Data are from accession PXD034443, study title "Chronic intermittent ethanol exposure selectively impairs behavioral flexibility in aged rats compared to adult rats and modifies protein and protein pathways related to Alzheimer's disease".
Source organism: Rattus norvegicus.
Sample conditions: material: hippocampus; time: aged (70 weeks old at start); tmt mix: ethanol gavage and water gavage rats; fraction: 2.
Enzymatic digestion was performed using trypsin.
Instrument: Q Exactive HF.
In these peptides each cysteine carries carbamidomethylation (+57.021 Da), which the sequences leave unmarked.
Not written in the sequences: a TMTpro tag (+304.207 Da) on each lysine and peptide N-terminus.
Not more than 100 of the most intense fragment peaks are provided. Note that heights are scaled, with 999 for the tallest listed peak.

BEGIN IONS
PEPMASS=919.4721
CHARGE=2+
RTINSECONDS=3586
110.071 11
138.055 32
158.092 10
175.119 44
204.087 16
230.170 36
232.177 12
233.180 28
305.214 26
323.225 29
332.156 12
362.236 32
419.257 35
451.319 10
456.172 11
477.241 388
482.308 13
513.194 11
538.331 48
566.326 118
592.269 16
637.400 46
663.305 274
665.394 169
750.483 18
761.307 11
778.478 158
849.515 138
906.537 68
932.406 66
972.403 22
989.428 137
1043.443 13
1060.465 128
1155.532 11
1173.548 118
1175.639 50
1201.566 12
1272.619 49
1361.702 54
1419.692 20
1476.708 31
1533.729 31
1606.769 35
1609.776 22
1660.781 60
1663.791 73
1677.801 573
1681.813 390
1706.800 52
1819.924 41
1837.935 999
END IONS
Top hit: GGFVLAGPGDADGASSR
Estimated confidence: high, 99%
Modified residues: only the fixed ones; Precursor error: +0.3 ppm; Matched intensity: 69%; From protein: Junctophilin-4 (Jph4, Q69FB3); Residues: 195-211; Protein's organism: Rattus norvegicus; Residues the ladder does not order: P8-D10, G13-S16
Matched peaks: 175.119 is y1; 477.241 is y5; 592.269 is y6; 663.305 is y7; 932.406 is y10; 989.428 is y11; 1060.465 is y12; 1173.548 is y13; 1272.619 is y14; 1419.692 is y15; 1476.708 is y16; 362.236 is b1; 419.257 is b2; 566.326 is b3; 665.394 is b4; 778.478 is b5; 849.515 is b6; 906.537 is b7; 1175.639 is b10; 1361.702 is b12; 158.092 is y1-NH3; 332.156 is y3-NH3; 761.307 is y8-NH3; 972.403 is y11-NH3; 1043.443 is y12-NH3; 1155.532 is y13-H2O; 538.331 is a3; 637.400 is a4; 750.483 is a5; 1837.935 is parent; 456.172 is int(PGDAD); 513.194 is int(PGDADG); 305.214 is tag ion